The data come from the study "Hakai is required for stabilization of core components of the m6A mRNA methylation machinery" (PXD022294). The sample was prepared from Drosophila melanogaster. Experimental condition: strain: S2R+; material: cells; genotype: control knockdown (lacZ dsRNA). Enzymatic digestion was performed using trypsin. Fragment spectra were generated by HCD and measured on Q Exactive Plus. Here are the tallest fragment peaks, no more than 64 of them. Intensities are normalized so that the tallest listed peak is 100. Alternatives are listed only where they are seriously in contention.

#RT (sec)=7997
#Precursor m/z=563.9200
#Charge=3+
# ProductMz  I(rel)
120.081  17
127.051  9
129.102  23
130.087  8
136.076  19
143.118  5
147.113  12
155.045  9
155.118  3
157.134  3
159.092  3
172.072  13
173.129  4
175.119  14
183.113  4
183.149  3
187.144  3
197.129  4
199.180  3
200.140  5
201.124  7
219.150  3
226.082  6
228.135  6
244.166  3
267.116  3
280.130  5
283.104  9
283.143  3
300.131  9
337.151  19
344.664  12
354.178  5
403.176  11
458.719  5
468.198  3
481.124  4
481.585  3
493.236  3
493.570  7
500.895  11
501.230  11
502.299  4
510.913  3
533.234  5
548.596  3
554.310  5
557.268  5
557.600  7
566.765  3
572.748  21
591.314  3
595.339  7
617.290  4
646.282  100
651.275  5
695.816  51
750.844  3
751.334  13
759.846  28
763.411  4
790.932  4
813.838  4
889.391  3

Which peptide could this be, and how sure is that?
GNQVFC[Nethylmaleimide]LDREC[Nethylmaleimide]R
Match confidence: 99%

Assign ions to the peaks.
120.081: immonium F, 155.045: b2-NH3+, 172.072: b2+, 175.119: y1+, 200.140: int. QV-CO, 228.135: int. QV, 283.104: b3-NH3+, 300.131: b3+, 344.664: y4++, 403.176: y2+, 458.719: y6++, 572.748: y7++, 646.282: y8++, 695.816: y9++, 750.844: y10-H2O++, 751.334: y10-NH3++, 759.846: y10++

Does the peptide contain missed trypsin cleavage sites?
1; cleavage was missed after R9.

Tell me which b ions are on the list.
b2 and b3.